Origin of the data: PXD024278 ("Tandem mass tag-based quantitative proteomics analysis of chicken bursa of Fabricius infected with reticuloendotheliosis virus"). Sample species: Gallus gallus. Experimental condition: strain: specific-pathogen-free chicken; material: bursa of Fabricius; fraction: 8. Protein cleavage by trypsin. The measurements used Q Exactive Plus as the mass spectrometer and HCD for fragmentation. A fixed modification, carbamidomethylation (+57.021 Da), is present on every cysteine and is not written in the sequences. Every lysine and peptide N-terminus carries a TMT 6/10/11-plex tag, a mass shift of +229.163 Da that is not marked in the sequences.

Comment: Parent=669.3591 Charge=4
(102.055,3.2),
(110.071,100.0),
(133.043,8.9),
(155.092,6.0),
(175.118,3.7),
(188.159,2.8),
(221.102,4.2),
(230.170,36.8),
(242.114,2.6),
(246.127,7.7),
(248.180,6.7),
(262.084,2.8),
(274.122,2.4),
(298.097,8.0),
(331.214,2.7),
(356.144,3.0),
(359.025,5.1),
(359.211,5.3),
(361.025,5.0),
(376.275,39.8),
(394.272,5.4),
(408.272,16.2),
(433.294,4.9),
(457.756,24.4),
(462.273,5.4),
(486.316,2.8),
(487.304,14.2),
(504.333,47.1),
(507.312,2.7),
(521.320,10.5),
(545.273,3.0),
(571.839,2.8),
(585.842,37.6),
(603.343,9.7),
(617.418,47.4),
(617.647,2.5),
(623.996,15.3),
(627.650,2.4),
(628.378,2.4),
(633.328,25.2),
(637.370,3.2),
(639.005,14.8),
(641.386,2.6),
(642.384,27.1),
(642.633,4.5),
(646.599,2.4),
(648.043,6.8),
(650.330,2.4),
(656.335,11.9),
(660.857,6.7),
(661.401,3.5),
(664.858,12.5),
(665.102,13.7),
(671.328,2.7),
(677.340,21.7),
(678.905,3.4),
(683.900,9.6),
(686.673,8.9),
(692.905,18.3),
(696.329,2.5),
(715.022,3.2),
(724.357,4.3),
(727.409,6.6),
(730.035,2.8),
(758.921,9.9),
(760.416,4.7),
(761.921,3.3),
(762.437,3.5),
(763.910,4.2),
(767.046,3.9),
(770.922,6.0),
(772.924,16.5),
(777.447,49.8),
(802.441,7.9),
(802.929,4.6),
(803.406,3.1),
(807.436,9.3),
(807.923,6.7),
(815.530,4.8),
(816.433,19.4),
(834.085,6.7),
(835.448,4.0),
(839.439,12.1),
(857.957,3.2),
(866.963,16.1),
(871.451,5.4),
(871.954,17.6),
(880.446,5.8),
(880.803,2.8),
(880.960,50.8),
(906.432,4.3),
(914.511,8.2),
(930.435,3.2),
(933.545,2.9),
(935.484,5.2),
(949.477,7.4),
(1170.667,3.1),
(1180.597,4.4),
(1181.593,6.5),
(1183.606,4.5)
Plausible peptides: {"EVKPEEITCSEHCLQK": 0.99}
Mods: only the fixed ones | Formula: C106[13C]12H195N26[15N]3O36S2 | Mass error: -0.1 ppm | From protein: Mitochondrial import inner membrane translocase subunit Tim9 (TIMM9, Q5ZIR8) | Residues: 40-55 | Measured neutral mass: 2673.407 Da
Peak identities: 110.071 [immonium H]; 880.960 [b11(2+)]; 777.447 [y4]; 617.418 [y3]; 504.333 [y2]; 376.275 [y1]; 585.842 [b6(2+)]; 230.170 [cleaved tag]; 642.384 [b7(2+)]; 633.328 [b12(3+)]; 457.756 [y5(2+)]; 816.433 [b10(2+)]; 692.905 [b8(2+)]; 871.954 [b11-H2O(2+)]; 772.924 [b9(2+)]; 408.272 [b3(2+)]; 487.304 [y2-NH3]; 665.102 [precursor-NH3(4+)]; 664.858 [precursor-H2O(4+)]; 521.320 [b5(2+)]; 683.900 [b8-H2O(2+)]; 807.436 [b10-H2O(2+)]; 686.673 [b13(3+)]; 133.043 [immonium C(cam)]; 914.511 [y5]; 298.097 [HC internal]; 246.127 [CL-CO internal]; 949.477 [b12(2+)]; 807.923 [b10-NH3(2+)]; 359.211 [b1]; 815.530 [b3]; 760.416 [y4-NH3]; 724.357 [b14(3+)]; 763.910 [b9-H2O(2+)]; 767.046 [b15(3+)]; 102.055 [immonium E]; 930.435 [y13(2+)]; 1170.667 [b6]; 356.144 [PEE internal]; 545.273 [y11(3+)]; 262.084 [TC internal]; 331.214 [a1]; 696.329 [y9(2+)]; 274.122 [CL internal]